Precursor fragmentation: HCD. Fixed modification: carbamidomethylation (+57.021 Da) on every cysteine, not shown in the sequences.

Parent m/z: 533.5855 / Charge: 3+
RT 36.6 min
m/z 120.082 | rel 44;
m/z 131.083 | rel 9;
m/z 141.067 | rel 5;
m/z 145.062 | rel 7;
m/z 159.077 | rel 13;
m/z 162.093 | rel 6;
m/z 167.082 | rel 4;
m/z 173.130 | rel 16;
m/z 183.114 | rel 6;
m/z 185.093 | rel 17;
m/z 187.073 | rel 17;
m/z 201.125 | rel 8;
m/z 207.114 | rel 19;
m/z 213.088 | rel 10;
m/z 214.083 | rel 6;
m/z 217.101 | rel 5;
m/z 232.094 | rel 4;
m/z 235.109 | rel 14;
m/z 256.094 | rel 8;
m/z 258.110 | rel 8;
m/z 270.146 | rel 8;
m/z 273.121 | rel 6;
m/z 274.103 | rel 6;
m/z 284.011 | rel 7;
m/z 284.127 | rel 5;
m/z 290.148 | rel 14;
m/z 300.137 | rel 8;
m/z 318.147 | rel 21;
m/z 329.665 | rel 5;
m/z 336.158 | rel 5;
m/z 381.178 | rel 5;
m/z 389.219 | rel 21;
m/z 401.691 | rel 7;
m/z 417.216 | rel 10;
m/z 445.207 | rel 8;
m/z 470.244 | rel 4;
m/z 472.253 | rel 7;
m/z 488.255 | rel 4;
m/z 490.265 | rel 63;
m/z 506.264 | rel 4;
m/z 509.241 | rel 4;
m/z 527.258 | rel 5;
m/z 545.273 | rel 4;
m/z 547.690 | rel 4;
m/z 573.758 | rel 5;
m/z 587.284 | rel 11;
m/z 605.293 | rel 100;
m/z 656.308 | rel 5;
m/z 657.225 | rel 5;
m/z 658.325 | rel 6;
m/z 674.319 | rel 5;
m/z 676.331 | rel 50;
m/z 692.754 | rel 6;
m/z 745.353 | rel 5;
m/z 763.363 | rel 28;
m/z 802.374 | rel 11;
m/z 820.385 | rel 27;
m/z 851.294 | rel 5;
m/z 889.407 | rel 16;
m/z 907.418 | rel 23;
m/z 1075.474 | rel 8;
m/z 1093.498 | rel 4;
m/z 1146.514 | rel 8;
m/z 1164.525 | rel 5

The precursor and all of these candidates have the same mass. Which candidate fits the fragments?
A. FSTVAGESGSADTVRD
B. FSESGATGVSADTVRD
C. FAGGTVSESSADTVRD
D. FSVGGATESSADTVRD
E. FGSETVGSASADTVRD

It is A, FSTVAGESGSADTVRD. Matched b and y ion counts: 12 for A, 7 for B, 6 for C, 7 for D and 6 for E.

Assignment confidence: very strong
Explained peaks: 605.29 is y5, 490.27 is y4, 676.33 is y6, 120.08 is F immonium, 763.36 is y7, 820.39 is y8, 907.42 is y9, 389.22 is y3, 318.15 is b3-H2O, 207.11 is a2, 187.07 is int(GE), 173.13 is int(TV-CO), 889.41 is y9-H2O, 290.15 is y2, 235.11 is b2, 159.08 is int(SA), 587.28 is y5-H2O, 802.37 is y8-H2O, 417.22 is b4-H2O, 131.08 is int(SA-CO), 201.13 is int(TV), 1146.51 is y12-H2O, 1075.47 is y11-H2O, 258.11 is int(AGE), 256.09 is int(GES-H2O), 445.21 is y9-H2O²⁺, 472.25 is y4-H2O, 401.69 is y8-H2O²⁺, 145.06 is int(SG), 273.12 is y2-NH3, 214.08 is int(SGS-H2O), 183.11 is int(TV-H2O), 274.10 is int(GES), 658.33 is y6-H2O, 745.35 is y7-H2O, 573.76 is y12-H2O²⁺, 329.67 is y6-H2O²⁺, 674.32 is b7-H2O, 141.07 is int(SA-H2O), 336.16 is b3, 1164.53 is y12, 217.10 is b2-H2O, 506.26 is b5, 545.27 is b6-H2O, 488.26 is b5-H2O, 232.09 is int(SGS)